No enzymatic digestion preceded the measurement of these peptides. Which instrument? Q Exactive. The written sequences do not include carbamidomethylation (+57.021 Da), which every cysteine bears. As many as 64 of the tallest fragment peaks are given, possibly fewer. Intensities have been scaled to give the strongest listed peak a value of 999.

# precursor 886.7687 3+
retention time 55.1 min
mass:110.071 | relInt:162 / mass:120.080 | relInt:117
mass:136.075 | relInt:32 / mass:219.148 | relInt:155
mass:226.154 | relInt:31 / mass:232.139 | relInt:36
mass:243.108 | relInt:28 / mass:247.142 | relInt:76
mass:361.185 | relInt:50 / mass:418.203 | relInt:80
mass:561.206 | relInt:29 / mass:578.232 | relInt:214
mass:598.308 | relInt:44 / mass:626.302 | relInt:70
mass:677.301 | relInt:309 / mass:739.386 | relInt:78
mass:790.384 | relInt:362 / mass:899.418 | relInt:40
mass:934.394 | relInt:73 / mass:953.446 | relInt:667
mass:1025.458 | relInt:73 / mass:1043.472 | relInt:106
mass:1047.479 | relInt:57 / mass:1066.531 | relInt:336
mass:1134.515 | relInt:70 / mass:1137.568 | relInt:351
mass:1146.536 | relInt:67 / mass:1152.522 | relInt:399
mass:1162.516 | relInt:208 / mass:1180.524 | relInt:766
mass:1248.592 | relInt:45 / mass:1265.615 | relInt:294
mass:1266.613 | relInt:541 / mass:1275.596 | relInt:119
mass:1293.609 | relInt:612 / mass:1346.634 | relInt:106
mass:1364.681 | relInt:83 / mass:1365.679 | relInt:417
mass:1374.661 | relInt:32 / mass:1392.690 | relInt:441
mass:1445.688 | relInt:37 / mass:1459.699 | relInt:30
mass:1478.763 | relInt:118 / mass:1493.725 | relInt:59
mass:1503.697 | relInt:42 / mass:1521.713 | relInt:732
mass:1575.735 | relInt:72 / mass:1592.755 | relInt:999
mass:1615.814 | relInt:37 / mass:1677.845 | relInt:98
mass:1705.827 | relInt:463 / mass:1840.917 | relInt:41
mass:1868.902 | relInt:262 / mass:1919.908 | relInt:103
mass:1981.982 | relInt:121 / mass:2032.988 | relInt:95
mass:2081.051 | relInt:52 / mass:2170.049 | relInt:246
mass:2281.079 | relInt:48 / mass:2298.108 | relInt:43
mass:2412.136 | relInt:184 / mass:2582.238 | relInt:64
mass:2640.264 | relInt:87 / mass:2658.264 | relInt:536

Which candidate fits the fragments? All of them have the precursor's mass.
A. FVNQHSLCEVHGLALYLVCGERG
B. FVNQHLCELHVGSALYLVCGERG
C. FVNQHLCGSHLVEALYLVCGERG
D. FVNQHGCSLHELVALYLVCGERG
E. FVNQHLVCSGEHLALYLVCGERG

The answer is FVNQHLCGSHLVEALYLVCGERG, option C. Count the b and y ions that match: 21 for A, 24 for B, 32 for C, 25 for D and 23 for E.

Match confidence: 99%
Fragment assignments:
ion	m/z
immonium H	110.071
immonium F	120.080
immonium Y	136.075
a2	219.148
y2	232.139
int NQ	243.108
b2	247.142
b3	361.185
y4	418.203
y5-NH3	561.206
y5	578.232
a5	598.308
b5	626.302
y6	677.301
b6	739.386
y7	790.384
b7	899.418
y8	953.446
b9-H2O	1025.458
b9	1043.472
y9	1066.531
y10	1137.568
b10-H2O	1162.516
b10	1180.524
y11-H2O	1248.592
a11	1265.615
y11	1266.613
b11-H2O	1275.596
b11	1293.609
a12	1364.681
y12	1365.679
b12-H2O	1374.661
b12	1392.690
y13	1478.763
a13	1493.725
b13-H2O	1503.697
b13	1521.713
b14-NH3	1575.735
b14	1592.755
y14	1615.814
a15	1677.845
b15	1705.827
a16	1840.917
b16	1868.902
y17	1919.908
b17	1981.982
y18	2032.988
b18	2081.051
y19	2170.049
b20-NH3	2281.079
b20	2298.108
y21	2412.136
parent	2658.264